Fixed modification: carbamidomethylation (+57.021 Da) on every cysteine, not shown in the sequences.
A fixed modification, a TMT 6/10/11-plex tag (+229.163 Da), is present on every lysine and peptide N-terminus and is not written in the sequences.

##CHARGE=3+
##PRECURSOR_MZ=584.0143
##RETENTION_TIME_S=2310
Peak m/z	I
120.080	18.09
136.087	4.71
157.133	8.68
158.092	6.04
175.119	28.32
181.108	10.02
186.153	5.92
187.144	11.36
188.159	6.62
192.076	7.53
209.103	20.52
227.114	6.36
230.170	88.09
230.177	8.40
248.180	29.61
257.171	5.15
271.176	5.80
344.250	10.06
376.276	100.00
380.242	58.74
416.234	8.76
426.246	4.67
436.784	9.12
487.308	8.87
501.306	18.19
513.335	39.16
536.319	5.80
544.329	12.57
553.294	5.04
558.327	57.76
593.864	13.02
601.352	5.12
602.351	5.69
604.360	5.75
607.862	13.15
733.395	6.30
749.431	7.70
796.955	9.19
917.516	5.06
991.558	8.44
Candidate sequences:
1. GKDIENVFTIR	secure
Chemical formula: C73[13C]8H134N18[15N]2O22
Monoisotopic mass: 1749.0191 Da
Cleavages seen: 6 of 10
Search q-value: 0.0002
Fragment assignments: 175.119 [y1] | 536.319 [y4] | 749.431 [y6] | 991.558 [y8] | 380.242 [b3(2+)] | 436.784 [b4(2+)] | 501.306 [b5(2+)] | 558.327 [b6(2+)] | 607.862 [b7(2+)] | 158.092 [y1-NH3] | 271.176 [y2-NH3] | 120.080 [imm(F)] | 230.170 [intact tag]

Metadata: Organism(s): Rattus norvegicus. Sample details: material: whole brain. The protease used was trypsin. Spectra were acquired by HCD fragmentation; the instrument was Orbitrap Fusion.